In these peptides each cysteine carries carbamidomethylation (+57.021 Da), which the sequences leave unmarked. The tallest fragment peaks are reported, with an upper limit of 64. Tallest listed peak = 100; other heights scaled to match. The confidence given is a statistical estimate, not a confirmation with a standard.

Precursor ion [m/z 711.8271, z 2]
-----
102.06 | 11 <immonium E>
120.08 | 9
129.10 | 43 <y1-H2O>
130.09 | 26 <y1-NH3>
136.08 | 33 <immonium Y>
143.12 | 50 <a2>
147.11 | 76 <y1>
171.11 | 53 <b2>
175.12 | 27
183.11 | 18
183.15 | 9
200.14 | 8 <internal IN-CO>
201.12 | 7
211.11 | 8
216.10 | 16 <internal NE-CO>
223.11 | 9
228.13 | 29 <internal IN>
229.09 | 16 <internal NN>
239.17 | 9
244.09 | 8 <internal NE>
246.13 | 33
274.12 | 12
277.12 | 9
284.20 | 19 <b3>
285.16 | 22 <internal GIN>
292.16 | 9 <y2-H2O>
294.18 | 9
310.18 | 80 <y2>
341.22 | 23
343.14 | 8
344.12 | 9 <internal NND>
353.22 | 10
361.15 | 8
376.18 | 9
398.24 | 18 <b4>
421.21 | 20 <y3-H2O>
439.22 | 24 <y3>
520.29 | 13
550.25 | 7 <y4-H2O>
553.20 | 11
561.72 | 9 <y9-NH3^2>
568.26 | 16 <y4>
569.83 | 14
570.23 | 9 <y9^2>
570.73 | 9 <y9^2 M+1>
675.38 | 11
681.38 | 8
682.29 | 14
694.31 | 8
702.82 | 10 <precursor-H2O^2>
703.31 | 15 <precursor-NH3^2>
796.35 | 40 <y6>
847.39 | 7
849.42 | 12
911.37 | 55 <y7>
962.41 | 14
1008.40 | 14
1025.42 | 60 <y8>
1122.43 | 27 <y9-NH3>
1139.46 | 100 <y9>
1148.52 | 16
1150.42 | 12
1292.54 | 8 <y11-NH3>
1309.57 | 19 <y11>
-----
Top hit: LGINNDNNEEYK (prob. 0.99)
Elemental formula: C59H91N17O24
Calculated monoisotopic mass: 1421.6423 Da
Precursor error: -1.9 ppm
Backbone bonds with an ion: 10 of 11
Stretches of unproven order: none

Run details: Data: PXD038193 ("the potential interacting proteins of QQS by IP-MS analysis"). The sample was obtained from Arabidopsis thaliana. The protease here was trypsin. Fragmentation: HCD; instrument: LTQ.